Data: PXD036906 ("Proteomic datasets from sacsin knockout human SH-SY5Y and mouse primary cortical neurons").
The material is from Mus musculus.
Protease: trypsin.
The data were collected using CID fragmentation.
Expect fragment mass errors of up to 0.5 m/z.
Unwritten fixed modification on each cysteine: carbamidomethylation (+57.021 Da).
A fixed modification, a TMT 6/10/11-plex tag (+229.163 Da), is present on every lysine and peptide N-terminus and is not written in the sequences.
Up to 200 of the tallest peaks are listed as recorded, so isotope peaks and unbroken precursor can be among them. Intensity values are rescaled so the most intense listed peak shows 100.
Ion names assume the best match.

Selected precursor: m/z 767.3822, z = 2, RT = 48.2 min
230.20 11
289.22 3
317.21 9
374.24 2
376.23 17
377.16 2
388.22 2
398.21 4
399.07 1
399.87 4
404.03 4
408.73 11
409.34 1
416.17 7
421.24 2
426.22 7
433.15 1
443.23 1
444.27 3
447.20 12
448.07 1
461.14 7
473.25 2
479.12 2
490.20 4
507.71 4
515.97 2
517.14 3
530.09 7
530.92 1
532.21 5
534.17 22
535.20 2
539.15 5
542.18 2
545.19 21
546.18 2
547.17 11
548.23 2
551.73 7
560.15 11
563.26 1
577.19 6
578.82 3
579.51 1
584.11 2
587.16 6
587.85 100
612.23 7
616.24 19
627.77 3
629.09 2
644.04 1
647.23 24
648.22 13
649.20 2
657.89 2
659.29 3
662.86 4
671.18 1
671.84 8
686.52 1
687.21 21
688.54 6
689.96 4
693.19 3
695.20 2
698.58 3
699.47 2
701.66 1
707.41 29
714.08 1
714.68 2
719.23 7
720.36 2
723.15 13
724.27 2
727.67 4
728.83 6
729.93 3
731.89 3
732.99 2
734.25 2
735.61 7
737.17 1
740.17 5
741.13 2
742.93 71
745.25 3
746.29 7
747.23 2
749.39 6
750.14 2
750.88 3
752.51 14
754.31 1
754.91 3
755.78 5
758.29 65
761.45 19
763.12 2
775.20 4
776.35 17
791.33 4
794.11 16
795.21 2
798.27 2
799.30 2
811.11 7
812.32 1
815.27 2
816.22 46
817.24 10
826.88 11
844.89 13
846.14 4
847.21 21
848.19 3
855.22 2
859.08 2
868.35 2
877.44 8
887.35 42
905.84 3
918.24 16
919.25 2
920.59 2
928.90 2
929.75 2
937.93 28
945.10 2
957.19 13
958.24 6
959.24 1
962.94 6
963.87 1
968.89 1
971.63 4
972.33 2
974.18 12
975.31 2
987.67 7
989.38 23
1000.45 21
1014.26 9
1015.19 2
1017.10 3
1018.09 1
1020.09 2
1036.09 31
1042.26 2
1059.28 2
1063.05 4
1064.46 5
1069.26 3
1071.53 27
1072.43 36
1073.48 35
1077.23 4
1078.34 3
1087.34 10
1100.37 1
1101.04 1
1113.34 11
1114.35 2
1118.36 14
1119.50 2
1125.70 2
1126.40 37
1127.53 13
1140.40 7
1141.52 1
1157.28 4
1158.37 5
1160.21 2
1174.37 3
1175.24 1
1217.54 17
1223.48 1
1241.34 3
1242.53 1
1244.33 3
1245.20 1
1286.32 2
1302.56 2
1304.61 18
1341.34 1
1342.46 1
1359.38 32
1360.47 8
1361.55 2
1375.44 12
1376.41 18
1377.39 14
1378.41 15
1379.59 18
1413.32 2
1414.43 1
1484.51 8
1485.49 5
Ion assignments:
577.19,y5
1073.48,y9
1217.54,y11 +GS
317.21,b1 +S
374.24,b2 +G
461.14,b3 +S
1359.38,b11
776.35,b6-H2O
289.22,a1
560.15,b4 or y5-NH3
723.15,b5 or y6-NH3
758.29,parent-H2O(2+)
1360.47,b11+i
ID: SGSVYAYGVMDR (confidence 99%)
Modified residues: only the fixed ones
Monoisotopic mass: 1532.7496 Da
Bond coverage: 5 of 11
Protein match: Proteasome subunit beta type-5 (Psmb5, O55234)
Organism: Mus musculus
Precursor neutral mass: 1532.750 Da
Residues the ladder does not order: V4-Y7, G8-D11